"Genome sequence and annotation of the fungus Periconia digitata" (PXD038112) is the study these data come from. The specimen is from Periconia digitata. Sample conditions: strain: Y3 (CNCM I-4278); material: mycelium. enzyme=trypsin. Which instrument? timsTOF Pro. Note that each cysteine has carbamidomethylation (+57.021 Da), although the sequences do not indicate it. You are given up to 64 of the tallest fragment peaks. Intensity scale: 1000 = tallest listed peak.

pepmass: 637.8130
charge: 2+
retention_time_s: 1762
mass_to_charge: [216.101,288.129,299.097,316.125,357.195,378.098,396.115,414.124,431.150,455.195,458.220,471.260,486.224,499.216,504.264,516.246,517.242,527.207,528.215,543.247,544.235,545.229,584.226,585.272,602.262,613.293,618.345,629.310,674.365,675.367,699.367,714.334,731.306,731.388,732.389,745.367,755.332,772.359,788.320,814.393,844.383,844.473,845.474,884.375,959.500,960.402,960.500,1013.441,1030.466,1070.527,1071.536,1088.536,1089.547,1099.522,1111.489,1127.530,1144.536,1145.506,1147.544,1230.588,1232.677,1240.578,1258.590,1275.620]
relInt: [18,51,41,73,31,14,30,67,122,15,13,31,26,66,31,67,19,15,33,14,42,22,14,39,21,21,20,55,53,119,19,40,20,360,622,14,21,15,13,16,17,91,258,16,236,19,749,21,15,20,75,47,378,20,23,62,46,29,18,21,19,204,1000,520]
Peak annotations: y(4) at 504.264, y(6) at 674.365, y(7) at 731.388, y(8) at 844.473, y(9) at 959.500, y(10) at 1088.536, b(2) at 316.125, b(3) at 431.150, b(4) at 544.235, y(7)-H2O 2+ at 357.195, y(10)-H2O at 1070.527, a(2) at 288.129, precursor-NH3 2+ at 629.310
Ranked matches:
* WEDIGGLEEVK | very strong
Chemical formula: C57H87N13O20 | Monoisotopic mass: 1273.6190 Da | Precursor neutral mass: 1273.611 Da